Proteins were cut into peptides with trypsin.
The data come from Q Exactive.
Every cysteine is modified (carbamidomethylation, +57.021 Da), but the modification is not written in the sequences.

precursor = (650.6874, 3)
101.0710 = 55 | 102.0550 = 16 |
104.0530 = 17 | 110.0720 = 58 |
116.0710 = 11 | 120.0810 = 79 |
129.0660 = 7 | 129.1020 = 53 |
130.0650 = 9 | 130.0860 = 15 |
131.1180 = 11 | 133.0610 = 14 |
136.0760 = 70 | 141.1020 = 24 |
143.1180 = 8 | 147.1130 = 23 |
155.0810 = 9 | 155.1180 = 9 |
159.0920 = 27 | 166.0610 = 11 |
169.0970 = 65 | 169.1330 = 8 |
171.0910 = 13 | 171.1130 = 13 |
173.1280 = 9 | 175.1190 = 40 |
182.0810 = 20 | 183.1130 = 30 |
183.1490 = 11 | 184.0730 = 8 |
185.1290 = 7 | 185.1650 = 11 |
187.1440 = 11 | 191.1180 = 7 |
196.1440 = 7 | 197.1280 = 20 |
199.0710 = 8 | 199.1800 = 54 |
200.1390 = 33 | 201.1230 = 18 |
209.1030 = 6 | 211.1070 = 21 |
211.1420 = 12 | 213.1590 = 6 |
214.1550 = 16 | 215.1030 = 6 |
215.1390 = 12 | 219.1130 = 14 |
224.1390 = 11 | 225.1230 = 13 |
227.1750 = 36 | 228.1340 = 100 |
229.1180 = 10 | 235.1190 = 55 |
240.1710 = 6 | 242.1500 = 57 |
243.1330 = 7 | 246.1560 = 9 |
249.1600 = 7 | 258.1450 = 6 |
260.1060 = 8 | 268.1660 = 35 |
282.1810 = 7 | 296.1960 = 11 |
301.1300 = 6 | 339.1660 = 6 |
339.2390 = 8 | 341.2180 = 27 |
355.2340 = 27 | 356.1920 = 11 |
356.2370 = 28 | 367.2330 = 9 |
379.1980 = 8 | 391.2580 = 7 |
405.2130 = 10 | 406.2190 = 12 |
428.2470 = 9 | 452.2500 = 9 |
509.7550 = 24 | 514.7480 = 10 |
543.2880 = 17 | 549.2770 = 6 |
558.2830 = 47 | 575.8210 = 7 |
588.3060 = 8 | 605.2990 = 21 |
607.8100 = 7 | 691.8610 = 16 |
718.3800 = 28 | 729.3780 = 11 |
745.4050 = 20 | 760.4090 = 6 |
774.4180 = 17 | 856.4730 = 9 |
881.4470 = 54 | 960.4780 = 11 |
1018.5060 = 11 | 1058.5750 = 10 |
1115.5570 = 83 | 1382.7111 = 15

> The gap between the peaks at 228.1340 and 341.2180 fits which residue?
A gap of 113.0840 fits leucine or isoleucine (L/I), residue mass 113.0841.

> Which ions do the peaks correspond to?
175.1190 (y1+) | 605.2990 (y6+) | 718.3800 (y7+) | 881.4470 (y8+) | 1018.5060 (y9+) | 509.7550 (y9++) | 1115.5570 (y10+) | 558.2830 (y10++) | 607.8100 (y11++) | 1382.7111 (y13+) | 691.8610 (y13++) | 228.1340 (b2+) | 341.2180 (b3+) | 549.2770 (y10-H2O++) | 211.1070 (b2-NH3+) | 452.2500 (b4-NH3+) | 200.1390 (a2+) | 268.1660 (int VPA) | 356.1920 (int NLQ) | 367.2330 (int VPAV) | 101.0710 (immonium Q) | 110.0720 (immonium H) | 136.0760 (immonium Y)

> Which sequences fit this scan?
LNLQVPAVPHYISNAASR
Conf.: confident